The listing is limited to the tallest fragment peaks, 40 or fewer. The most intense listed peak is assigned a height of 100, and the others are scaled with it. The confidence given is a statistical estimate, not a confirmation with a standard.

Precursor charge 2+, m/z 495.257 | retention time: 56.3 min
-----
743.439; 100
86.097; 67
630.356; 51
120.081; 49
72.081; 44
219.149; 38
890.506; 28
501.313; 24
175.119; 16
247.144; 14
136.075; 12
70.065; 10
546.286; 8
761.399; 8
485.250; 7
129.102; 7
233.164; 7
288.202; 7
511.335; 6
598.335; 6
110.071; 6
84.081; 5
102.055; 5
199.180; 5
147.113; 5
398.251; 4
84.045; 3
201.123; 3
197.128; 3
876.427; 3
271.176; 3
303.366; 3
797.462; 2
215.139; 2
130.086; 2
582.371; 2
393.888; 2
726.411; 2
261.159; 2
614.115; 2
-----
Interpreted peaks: imm L/I 86.097, imm F 120.081, imm Y 136.075, y1+ 175.119, a2+ 201.123, y3+ 485.250, y4+ 598.335, y5+ 761.399, y6+ 876.427
Top candidate: LDYIFYR (99%)
Elemental formula: C49H68N10O12; Theoretical neutral mass: 988.5018 Da; Bond coverage: 5 of 6; Observed mass: 988.499 Da; Order not fixed by the main ion series: F5-Y6
Probable second peptide in the scan: VFLENVIR (2+, m/z 495.29): b2+ 247.144, y2+ 288.202, y4+ 501.313, y5+ 630.356, y6+ 743.439, y7+ 890.506

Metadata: The sample is from Schistosoma mansoni. Experimental condition: material: esophageal fragment of adult worm; time: adult, 45 days after mouse infection. Digestion protease: trypsin. The experiment used Q Exactive HF as its mass spectrometer.